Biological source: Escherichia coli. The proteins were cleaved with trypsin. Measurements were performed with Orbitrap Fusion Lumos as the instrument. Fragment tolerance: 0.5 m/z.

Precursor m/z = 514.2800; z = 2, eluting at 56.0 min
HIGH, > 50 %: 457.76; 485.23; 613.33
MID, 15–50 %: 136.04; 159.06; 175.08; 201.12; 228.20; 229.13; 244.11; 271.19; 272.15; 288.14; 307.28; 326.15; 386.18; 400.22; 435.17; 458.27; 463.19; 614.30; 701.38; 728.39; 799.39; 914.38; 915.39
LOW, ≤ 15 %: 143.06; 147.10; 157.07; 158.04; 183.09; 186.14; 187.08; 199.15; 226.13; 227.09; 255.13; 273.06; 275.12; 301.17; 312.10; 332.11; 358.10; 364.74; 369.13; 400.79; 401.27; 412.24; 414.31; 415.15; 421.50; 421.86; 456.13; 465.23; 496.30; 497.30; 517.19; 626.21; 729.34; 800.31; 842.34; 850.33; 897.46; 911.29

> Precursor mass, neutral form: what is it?
1026.545 Da, which is the difference m/z − 1.00728 multiplied by 2.

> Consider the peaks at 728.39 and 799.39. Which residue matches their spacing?
Measured gap 71.00 versus residue mass 71.04: a match to alanine (A).

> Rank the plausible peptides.
1. LDALSQQPR, probability 0.99

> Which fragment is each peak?
457.76 y8++, 914.38 y8, 175.08 y1, 799.39 y7, 728.39 y6, 229.13 b2, 400.22 y3, 201.12 a2, 272.15 y2 or a3, 915.39 y8 M+1, 800.31 y7 M+1, 729.34 y6 M+1, 364.74 y6++, 255.13 y2-NH3, 158.04 y1-NH3, 897.46 y8-NH3, 157.07 y1-H2O

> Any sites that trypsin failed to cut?
Zero missed sites.

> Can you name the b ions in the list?
b2.

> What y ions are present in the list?
y1, y3, y6, y7 and y8.

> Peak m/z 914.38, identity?
Peak at m/z 914.38, assigned y8: the last 8 residues (DALSQQPR), charge 1+.